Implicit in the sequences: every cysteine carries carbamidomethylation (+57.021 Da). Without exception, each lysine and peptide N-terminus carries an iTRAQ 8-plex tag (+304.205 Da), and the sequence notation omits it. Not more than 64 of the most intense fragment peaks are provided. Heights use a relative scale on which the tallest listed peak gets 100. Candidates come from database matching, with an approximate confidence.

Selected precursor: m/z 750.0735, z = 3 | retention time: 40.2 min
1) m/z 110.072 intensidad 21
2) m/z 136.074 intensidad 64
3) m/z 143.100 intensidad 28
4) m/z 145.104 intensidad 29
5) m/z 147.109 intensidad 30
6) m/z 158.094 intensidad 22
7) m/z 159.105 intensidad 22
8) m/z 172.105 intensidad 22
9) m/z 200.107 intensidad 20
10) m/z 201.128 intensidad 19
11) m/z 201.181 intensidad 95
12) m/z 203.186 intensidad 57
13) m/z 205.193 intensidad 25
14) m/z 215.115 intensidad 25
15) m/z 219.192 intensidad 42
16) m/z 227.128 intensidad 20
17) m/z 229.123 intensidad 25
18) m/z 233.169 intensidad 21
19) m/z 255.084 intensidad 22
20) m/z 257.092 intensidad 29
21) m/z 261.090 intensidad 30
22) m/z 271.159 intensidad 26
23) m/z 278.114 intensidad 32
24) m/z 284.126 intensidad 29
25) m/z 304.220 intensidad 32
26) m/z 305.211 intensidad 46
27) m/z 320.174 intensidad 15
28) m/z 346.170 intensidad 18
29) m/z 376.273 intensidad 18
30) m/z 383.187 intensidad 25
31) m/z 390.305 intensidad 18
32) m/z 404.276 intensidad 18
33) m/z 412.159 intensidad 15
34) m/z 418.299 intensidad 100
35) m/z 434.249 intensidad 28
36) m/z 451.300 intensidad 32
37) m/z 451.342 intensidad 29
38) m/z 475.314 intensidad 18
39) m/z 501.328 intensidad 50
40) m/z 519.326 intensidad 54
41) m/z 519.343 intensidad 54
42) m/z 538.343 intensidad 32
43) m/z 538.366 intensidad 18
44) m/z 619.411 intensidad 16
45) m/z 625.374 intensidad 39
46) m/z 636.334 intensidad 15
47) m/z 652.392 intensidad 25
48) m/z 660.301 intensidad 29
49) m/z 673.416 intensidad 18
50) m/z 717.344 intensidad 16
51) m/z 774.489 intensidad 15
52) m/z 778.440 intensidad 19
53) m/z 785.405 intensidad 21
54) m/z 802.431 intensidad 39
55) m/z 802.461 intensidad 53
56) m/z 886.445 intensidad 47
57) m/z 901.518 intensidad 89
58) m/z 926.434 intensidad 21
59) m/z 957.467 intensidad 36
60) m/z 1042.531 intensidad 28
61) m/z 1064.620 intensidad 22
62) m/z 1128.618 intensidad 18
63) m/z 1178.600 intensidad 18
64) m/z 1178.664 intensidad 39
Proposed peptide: LTPGEVYNLATCSSK, 99%
Theoretical neutral mass: 2247.2030 Da; Mass error: -1.9 ppm; Share of listed intensity explained: 33%; Cleavages seen: 9 of 14; Observed mass: 2247.199 Da; Order not fixed by the main ion series: P3-G4, Y7-A10, S14-K15
What each peak is: imm. Y = 136.074, cleaved tag = 305.211, internal-PGEV = 383.187, a1 = 390.305, b1 = 418.299, b2-H2O = 501.328, b2 = 519.343, y2 = 538.343, y3 = 625.374, b4 = 673.416, y4 = 785.405, b5 = 802.461, y5 = 886.445, b6 = 901.518

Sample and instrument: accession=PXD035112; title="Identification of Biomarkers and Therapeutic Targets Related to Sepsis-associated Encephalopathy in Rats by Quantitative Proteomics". Taxonomy: Rattus norvegicus. The sample: strain: Sprague-Dawley; material: whole brain tissue; time: 24 h after surgery; mixed groups: cecal ligation and puncture sepsis and sham surgery. Cleavage enzyme: trypsin. Mass spectrometer: TripleTOF 5600.